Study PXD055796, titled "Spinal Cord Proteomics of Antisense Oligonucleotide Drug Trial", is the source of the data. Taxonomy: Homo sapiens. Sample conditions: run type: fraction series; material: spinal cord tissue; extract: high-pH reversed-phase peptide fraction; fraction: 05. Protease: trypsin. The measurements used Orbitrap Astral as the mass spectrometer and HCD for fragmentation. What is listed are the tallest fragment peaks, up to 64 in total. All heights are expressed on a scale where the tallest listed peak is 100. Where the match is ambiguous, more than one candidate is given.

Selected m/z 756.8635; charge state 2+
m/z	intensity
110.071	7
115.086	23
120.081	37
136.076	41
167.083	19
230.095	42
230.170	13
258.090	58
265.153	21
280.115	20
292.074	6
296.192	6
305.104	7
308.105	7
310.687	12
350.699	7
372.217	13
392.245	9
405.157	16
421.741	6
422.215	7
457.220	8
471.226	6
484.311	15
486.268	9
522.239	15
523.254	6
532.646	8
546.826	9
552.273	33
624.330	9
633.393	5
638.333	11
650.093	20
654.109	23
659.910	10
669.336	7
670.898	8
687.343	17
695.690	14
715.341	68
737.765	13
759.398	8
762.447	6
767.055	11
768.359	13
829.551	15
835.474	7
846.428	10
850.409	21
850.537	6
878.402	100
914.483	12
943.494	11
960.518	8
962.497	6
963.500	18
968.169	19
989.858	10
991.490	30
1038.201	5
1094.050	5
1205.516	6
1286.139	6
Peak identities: y2 265.153; y4 522.239; b1 392.245; b2 552.273; b3 715.341; b4 878.402; b5 991.490; a3 687.343; a4 850.409; internal PC(+57.02)F 405.157; immonium F 120.081; immonium Y 136.076
Plausible peptides: {"(+304.21)-SC(+57.02)YYLPC(+57.02)FV": "98%"}
Modified residues: a TMTpro tag on the N-terminus, carbamidomethylation on C2 and carbamidomethylation on C7
Formula: C64[13C]7H102N12[15N]2O18S2
Calculated monoisotopic mass: 1511.7113 Da
Precursor error: +0.7 ppm
Cleavages seen: 6 of 8
Source protein: Metalloproteinase inhibitor 3 (TIMP3, P35625)
Observed mass: 1511.712 Da
Specificity: one end was not made by the enzyme
Stretches of unproven order: P6-C7, F8-V9